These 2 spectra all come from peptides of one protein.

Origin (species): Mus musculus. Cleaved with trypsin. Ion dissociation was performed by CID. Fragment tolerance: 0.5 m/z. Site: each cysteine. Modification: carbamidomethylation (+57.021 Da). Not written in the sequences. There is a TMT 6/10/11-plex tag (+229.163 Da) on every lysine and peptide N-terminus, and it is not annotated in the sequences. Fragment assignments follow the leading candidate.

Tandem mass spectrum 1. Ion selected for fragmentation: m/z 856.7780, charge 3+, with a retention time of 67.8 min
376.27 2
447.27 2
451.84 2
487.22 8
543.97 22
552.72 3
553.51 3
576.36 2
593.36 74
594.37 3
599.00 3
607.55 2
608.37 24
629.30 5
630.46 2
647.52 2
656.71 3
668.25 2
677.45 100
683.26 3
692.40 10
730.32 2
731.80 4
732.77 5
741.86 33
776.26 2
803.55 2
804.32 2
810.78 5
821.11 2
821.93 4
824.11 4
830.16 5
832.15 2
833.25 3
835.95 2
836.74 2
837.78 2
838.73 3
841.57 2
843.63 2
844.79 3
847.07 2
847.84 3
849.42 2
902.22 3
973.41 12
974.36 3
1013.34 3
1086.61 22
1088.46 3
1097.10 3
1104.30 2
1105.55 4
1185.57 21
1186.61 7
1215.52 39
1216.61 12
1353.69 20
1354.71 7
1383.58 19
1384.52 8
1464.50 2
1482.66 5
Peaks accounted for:
* 376.27 = y1 +K
* 447.27 = y2 +A
* 576.36 = y3 +E
* 776.26 = y5 +EA
* 1185.57 = y9
* 593.36 = y9++
* 1353.69 = y11 +PA
* 677.45 = y11++
* 1482.66 = y12 +E
* 741.86 = y12++
* 1105.55 = y21++
* 730.32 = b6
* 973.41 = b9 +GDA
* 1086.61 = b10 +I
* 543.97 = b10++
* 1215.52 = b11 +E
* 608.37 = b11++
* 656.71 = b12++ +P
* 1383.58 = b13 +A
* 692.40 = b13++
* 683.26 = b13-H2O++
* 731.80 = b14-H2O++
* 487.22 = b9++ or y7-H2O++
* 974.36 = b9 isotope
* 1186.61 = y9 isotope
* 1216.61 = b11 isotope
* 1354.71 = y11 isotope
* 1384.52 = b13 isotope
Top candidate: EAAGATGDAIEPAPPSQEAEAK (confidence 99%)

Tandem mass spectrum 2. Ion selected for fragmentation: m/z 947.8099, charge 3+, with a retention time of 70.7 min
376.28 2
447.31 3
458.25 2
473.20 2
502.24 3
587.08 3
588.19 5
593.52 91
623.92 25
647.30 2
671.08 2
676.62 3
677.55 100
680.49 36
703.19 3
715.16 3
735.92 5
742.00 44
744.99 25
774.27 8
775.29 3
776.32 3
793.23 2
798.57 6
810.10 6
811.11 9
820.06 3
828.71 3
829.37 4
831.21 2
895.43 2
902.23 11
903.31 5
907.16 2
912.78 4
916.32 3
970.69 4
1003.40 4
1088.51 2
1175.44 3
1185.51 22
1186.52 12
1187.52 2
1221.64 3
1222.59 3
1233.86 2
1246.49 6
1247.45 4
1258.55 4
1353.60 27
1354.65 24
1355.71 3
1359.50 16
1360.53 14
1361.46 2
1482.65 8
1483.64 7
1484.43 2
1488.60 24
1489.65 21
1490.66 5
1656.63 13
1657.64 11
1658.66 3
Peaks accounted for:
* 376.28 = y1 +K
* 447.31 = y2 +A
* 647.30 = y4 +AE
* 776.32 = y5 +E
* 1088.51 = y8 +PSQ
* 1185.51 = y9 +P
* 593.52 = y9++
* 1353.60 = y11 +PA
* 677.55 = y11++
* 1482.65 = y12 +E
* 742.00 = y12++
* 798.57 = y13++ +I
* 970.69 = y17++
* 703.19 = b5
* 774.27 = b6 +A
* 831.21 = b7 +G
* 902.23 = b8 +A
* 1003.40 = b9 +T
* 1175.44 = b11 +GD
* 1246.49 = b12 +A
* 623.92 = b12++
* 1359.50 = b13 +I
* 680.49 = b13++
* 1488.60 = b14 +E
* 744.99 = b14++
* 793.23 = b15++ +P
* 1656.63 = b16 +A
* 828.71 = b16++
* 735.92 = b14-H2O++
* 775.29 = b6 isotope
* 903.31 = b8 isotope
* 1186.52 = y9 isotope
* 1247.45 = b12 isotope
* 1354.65 = y11 isotope
* 1360.53 = b13 isotope
* 1483.64 = y12 isotope
* 1489.65 = b14 isotope
* 1657.64 = b16 isotope
Top candidate: GTDEAAGATGDAIEPAPPSQEAEAK (confidence 99%)

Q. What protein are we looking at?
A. MARCKS-related protein (Marcksl1, P28667).

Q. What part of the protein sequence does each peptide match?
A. GTDEAAGATGDAIEPAPPSQEAEAK (53-77), EAAGATGDAIEPAPPSQEAEAK (56-77).

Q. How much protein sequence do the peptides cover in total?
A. Of 200 residues, they cover 25 (12%).